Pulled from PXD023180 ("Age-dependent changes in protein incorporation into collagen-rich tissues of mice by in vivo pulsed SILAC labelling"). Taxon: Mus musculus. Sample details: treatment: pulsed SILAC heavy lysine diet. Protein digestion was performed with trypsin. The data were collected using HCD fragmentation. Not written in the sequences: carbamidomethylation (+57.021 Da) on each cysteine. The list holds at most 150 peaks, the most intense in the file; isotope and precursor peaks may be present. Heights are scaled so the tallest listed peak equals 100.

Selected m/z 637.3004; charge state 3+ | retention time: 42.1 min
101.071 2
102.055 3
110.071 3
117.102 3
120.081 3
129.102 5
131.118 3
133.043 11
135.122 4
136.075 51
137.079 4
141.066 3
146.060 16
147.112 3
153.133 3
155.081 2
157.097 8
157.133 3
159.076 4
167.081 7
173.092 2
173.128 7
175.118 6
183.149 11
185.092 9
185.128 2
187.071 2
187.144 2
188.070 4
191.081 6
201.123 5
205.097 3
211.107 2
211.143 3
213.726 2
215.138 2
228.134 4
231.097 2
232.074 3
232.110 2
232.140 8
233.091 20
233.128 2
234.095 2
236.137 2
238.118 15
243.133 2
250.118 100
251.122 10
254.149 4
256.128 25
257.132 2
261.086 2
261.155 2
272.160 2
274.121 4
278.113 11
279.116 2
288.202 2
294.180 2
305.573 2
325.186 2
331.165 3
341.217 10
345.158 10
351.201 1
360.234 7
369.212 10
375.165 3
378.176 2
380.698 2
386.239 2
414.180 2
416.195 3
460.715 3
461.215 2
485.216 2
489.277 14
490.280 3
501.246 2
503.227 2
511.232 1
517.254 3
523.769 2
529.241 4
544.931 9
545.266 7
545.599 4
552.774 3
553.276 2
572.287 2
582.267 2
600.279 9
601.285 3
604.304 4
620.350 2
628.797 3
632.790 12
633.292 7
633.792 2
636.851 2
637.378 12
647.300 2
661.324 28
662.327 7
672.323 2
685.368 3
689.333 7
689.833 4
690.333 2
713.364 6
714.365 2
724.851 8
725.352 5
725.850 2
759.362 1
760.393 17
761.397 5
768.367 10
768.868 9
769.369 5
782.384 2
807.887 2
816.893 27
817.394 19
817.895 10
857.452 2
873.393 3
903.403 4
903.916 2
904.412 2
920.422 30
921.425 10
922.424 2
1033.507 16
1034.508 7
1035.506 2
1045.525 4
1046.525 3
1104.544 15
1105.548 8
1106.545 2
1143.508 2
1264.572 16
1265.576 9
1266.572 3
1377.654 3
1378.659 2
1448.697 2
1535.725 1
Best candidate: NYPSALCALCVGDEKGR
Est. probability: 99%
Theoretical neutral mass: 1908.8822 Da | Bonds covered: 15 of 16 | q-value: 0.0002 | From protein: Melanotransferrin (Meltf, Q9R0R1) | Organism: Mus musculus | Residues the ladder does not order: N1-Y2
Ion assignments:
175.118	y1 +R
232.140	y2 +G
360.234	y3 +K
489.277	y4 +E
604.304	y5 +D
661.324	y6 +G
331.165	y6 2+
760.393	y7 +V
380.698	y7 2+
920.422	y8 +C
460.715	y8 2+
1033.507	y9 +L
517.254	y9 2+
1104.544	y10 +A
552.774	y10 2+
1264.572	y11 +C
632.790	y11 2+
1377.654	y12 +L
689.333	y12 2+
1448.697	y13 +A
724.851	y13 2+
1535.725	y14 +S
768.367	y14 2+
816.893	y15 2+ +P
544.931	y15 3+
278.113	b2 +NY
375.165	b3 +P
236.137	y4-H2O 2+
903.403	y8-NH3
759.362	y14-H2O 2+
807.887	y15-H2O 2+
261.086	b2-NH3
250.118	a2
129.102	int. VG-CO
141.066	int. SA-H2O
157.097	int. VG
157.133	int. AL-CO
159.076	int. SA
167.081	int. PS-H2O
185.092	int. PS
185.128	int. AL
232.074	int. CA
238.118	int. PSA-H2O
254.149	int. SAL-H2O
256.128	int. PSA
272.160	int. SAL
274.121	int. LC
345.158	int. ALC
369.212	int. PSAL
416.195	int. ALCA
529.241	int. PSALC
600.279	int. PSALCA
102.055	imm(E)
133.043	imm(C(cam))
136.075	imm(Y)
137.079	imm(Y) M+1
251.122	a2 M+1
257.132	int. PSA M+1
279.116	b2 M+1
461.215	y8 2+ M+1
490.280	y4 M+1
545.266	y15 3+ M+1
545.599	y15 3+ M+2
553.276	y10 2+ M+1
601.285	int. PSALCA M+1
633.292	y11 2+ M+1
633.792	y11 2+ M+2
662.327	y6 M+1
689.833	y12 2+ M+1
690.333	y12 2+ M+2
725.352	y13 2+ M+1
725.850	y13 2+ M+2
761.397	y7 M+1
768.868	y14 2+ M+1
769.369	y14 2+ M+2
817.394	y15 2+ M+1
817.895	y15 2+ M+2
904.412	y8-NH3 M+1
921.425	y8 M+1
922.424	y8 M+2
1034.508	y9 M+1
1035.506	y9 M+2
1105.548	y10 M+1
1106.545	y10 M+2
1265.576	y11 M+1
1266.572	y11 M+2
1378.659	y12 M+1